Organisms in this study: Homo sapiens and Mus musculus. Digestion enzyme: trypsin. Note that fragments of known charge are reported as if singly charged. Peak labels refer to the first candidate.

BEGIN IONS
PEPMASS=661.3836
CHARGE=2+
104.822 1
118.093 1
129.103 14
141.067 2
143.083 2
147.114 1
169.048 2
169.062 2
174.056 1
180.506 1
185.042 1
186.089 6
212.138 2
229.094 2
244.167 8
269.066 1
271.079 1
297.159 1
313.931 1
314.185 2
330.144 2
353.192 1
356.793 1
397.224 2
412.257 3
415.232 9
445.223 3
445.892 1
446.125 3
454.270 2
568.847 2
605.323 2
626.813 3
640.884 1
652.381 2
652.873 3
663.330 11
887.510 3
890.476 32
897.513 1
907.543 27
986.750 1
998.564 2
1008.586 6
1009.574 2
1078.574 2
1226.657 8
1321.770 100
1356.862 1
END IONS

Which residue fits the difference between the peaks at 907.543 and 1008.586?
That is a gap of 101.043, so it matches threonine (T) (residue mass 101.048).

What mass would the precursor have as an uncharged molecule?
1320.753 Da [(m/z − 1.00728) × 2].

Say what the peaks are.
y1 147.114, y2 244.167, y4 412.257, y9 907.543, y9^2 454.270, y10 1008.586, y11^2 568.847, b2 186.089, b3 314.185, b4 415.232, y1-18 129.103, b2-17 169.062, b3-17 297.159, b4-18 397.224, precursor-18^2 652.381, precursor-17^2 652.873, precursor 1321.770

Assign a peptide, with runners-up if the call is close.
GQKTPAQKAPAPK
Assignment confidence: near certain, 99%

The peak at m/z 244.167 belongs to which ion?
m/z 244.167 corresponds to y2, i.e. the last 2 residues (PK), charge 1+.